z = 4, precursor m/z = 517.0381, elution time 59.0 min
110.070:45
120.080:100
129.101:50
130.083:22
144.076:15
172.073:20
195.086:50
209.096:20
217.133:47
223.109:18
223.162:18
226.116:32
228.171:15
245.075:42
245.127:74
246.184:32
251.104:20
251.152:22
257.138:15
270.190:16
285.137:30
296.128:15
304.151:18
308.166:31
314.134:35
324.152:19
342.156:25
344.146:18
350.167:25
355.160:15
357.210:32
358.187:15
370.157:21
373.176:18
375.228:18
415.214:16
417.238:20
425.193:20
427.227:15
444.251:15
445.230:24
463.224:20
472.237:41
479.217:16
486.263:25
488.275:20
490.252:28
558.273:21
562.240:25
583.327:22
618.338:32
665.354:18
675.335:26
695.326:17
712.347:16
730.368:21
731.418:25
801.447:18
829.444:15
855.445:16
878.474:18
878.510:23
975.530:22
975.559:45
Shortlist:
  NGLLHGHFTLPFLKDEVK	0.90
Mods: none
Molecular formula: C97H149N25O25
Bonds covered: 8 of 17
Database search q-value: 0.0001
Protein match: Elongator complex protein 1 (Elp1, Q7TT37)
Protein positions: 271-288
Ion assignments:
110.070:45 imm. H
120.080:100 imm. F
129.101:50 n/a
130.083:22 n/a
144.076:15 a2
172.073:20 b2
195.086:50 n/a
209.096:20 n/a
217.133:47 n/a
223.109:18 n/a
223.162:18 n/a
226.116:32 n/a
228.171:15 y2-H2O
245.075:42 n/a
245.127:74 n/a
246.184:32 y2
251.104:20 n/a
251.152:22 n/a
257.138:15 n/a
270.190:16 n/a
285.137:30 n/a
296.128:15 n/a
304.151:18 n/a
308.166:31 n/a
314.134:35 n/a
324.152:19 n/a
342.156:25 int(GHF)
344.146:18 int(DEV)
350.167:25 n/a
355.160:15 n/a
357.210:32 y3-H2O
358.187:15 n/a
370.157:21 n/a
373.176:18 int(KDE)
375.228:18 y3
415.214:16 n/a
417.238:20 n/a
425.193:20 n/a
427.227:15 n/a
444.251:15 n/a
445.230:24 int(LHGH)
463.224:20 n/a
472.237:41 y4-H2O
479.217:16 int(HGHF)
486.263:25 n/a
488.275:20 y8^2+
490.252:28 y4
558.273:21 n/a
562.240:25 n/a
583.327:22 n/a
618.338:32 y5
665.354:18 n/a
675.335:26 n/a
695.326:17 n/a
712.347:16 b7-NH3
730.368:21 n/a
731.418:25 y6
801.447:18 n/a
829.444:15 n/a
855.445:16 n/a
878.474:18 n/a
878.510:23 y7
975.530:22 n/a
975.559:45 y8

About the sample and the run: Source species: Mus musculus. The sample: material: testis; genotype: PRSS37-EGFP knock-in heterozygous; extract: anti-GFP immunoprecipitation. Enzyme: trypsin. Instrument used: TripleTOF 5600.